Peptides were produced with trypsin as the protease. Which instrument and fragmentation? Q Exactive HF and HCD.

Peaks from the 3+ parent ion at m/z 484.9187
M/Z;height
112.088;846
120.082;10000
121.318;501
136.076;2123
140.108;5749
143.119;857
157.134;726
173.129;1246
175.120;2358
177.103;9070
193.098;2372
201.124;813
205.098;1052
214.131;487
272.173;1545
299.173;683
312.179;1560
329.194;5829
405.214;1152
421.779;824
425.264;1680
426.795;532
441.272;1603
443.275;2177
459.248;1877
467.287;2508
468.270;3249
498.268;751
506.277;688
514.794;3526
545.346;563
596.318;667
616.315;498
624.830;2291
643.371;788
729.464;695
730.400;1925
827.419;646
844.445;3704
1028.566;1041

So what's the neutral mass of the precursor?
1451.734 Da, calculated as (m/z − 1.00728) × 3.

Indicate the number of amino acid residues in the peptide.
Residues: 11.

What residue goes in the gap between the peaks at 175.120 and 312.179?
The spacing of 137.059 matches histidine (H), whose residue mass is 137.059.

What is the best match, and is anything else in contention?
{"GFGYK[Propionyl]NSK[Propionyl]FHR": "90%"}

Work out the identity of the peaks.
* 112.088 = imm R-NH3
* 120.082 = imm F
* 136.076 = imm Y
* 175.120 = y1
* 177.103 = a2
* 205.098 = b2
* 299.173 = internal K[Propionyl]N
* 312.179 = y2
* 405.214 = internal GYK[Propionyl]
* 459.248 = y3
* 506.277 = y7-NH3++
* 596.318 = y8++
* 616.315 = y9-NH3++
* 624.830 = y9++
* 643.371 = y4
* 730.400 = y5
* 827.419 = y6-NH3
* 844.445 = y6
* 1028.566 = y7